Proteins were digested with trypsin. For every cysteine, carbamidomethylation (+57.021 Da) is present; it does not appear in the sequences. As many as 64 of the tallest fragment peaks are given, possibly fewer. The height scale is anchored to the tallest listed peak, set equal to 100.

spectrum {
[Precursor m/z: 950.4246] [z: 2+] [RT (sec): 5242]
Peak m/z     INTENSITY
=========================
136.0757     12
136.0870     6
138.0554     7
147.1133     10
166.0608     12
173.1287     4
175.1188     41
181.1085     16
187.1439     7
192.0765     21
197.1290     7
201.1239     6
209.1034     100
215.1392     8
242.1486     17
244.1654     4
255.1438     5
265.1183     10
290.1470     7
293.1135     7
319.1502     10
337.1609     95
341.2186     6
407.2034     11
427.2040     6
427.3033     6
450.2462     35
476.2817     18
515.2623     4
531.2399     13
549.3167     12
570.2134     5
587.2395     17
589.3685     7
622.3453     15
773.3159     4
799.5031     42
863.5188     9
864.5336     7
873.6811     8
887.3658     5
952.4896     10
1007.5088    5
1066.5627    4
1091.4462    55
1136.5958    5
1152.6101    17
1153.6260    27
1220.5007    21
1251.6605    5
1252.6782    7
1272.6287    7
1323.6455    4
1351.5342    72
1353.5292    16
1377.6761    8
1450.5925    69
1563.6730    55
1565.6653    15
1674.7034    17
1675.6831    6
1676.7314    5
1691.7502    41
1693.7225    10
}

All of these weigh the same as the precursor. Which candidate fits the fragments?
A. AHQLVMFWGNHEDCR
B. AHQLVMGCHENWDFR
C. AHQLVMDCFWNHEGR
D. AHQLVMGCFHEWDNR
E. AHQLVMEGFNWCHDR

AHQLVMEGFNWCHDR, listed as E.

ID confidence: 0.99
Ions assigned: 175.1188 (y1), 181.1085 (a2), 209.1034 (b2), 242.1486 (int(QL)), 290.1470 (y2), 319.1502 (b3-H2O), 337.1609 (b3), 341.2186 (int(QLV)), 427.2040 (y3), 450.2462 (b4), 549.3167 (b5), 570.2134 (y4-NH3), 587.2395 (y4), 773.3159 (y5), 887.3658 (y6), 1091.4462 (y8), 1220.5007 (y9), 1351.5342 (y10), 1450.5925 (y11), 1563.6730 (y12), 1674.7034 (y13-NH3), 1691.7502 (y13)